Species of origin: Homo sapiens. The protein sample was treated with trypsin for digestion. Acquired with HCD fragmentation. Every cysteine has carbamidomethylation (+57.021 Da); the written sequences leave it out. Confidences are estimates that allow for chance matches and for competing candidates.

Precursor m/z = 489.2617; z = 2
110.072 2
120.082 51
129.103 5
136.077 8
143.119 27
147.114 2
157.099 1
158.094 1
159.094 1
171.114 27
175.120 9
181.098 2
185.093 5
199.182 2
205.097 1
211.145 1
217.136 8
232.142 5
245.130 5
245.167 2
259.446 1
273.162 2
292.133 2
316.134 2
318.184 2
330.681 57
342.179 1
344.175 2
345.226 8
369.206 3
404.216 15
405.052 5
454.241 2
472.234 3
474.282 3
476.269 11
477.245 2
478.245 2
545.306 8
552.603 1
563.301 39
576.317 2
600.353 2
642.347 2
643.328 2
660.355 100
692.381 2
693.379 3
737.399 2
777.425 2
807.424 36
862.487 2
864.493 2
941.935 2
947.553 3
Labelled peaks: 120.082 -> imm(F); 143.119 -> a2; 157.099 -> int(PS-CO); 158.094 -> y1-NH3; 171.114 -> b2; 175.120 -> y1; 185.093 -> int(PS); 217.136 -> int(FP-CO); 232.142 -> y2; 245.130 -> int(FP); 316.134 -> int(PSM); 318.184 -> b3; 330.681 -> y6^2; 345.226 -> y3; 404.216 -> y7^2; 476.269 -> y4; 563.301 -> y5; 642.347 -> y6-H2O; 643.328 -> y6-NH3; 660.355 -> y6; 807.424 -> y7
Proposed peptide: AVFPSMIGR
Confidence: probable
Other contenders: -
Molecular formula: C44H72N12O11S; Monoisotopic mass: 976.5164 Da; Bonds covered: 7 of 8; From protein: Beta-actin-like protein 2 (ACTBL2, Q562R1); Location: 30-38; Observed mass: 976.509 Da; Order taken from the database: A1-V2